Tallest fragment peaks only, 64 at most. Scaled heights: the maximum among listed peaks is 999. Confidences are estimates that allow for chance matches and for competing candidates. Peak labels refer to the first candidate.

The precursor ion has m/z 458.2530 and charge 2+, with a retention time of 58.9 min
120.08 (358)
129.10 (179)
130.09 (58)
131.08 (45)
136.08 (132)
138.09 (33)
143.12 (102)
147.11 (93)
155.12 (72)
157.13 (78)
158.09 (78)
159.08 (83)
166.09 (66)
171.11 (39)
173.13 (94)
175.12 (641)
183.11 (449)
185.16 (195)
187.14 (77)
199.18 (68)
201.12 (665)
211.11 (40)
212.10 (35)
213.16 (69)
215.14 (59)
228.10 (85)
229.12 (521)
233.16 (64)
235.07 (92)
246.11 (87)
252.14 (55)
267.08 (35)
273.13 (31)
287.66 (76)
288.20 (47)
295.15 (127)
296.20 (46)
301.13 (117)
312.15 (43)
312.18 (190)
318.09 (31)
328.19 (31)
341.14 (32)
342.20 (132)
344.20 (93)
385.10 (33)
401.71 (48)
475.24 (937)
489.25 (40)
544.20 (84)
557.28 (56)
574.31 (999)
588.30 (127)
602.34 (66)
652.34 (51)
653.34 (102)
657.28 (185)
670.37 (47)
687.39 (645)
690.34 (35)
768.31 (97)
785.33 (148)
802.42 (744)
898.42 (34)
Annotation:
175.12,y1 +R
312.18,y2 +H
475.24,y3 +Y
574.31,y4 +V
287.66,y4++
687.39,y5 +I
344.20,y5++
802.42,y6 +D
401.71,y6++
229.12,b2 +LD
342.20,b3 +I
158.09,y1-NH3
295.15,y2-NH3
557.28,y4-NH3
670.37,y5-NH3
211.11,b2-H2O
201.12,a2
185.16,IV-CO internal
213.16,IV internal
273.13,YH-CO internal
301.13,YH internal
328.19,DIV internal
136.08,imm(Y)
Top candidate: LDIVYHR
ID confidence: confident
Other contenders: none
Theoretical neutral mass: 914.4974 Da
Error: -6.5 ppm
Bond coverage: 6 of 6
From protein: Nebulin (Neb, A0A571BF58)
Location: 6008-6014
Observed mass: 914.491 Da

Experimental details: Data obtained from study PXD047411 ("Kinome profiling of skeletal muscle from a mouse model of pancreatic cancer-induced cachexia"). This one is from Mus musculus. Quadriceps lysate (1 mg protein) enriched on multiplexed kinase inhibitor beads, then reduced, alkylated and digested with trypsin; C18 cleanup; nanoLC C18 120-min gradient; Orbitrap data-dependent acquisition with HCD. Recorded for this sample: strain: C57BL/6J; material: quadriceps muscle; extract: multiplexed kinase inhibitor bead enrichment. The protein sample was treated with trypsin for digestion. How were the spectra acquired? On Q Exactive HF, using HCD.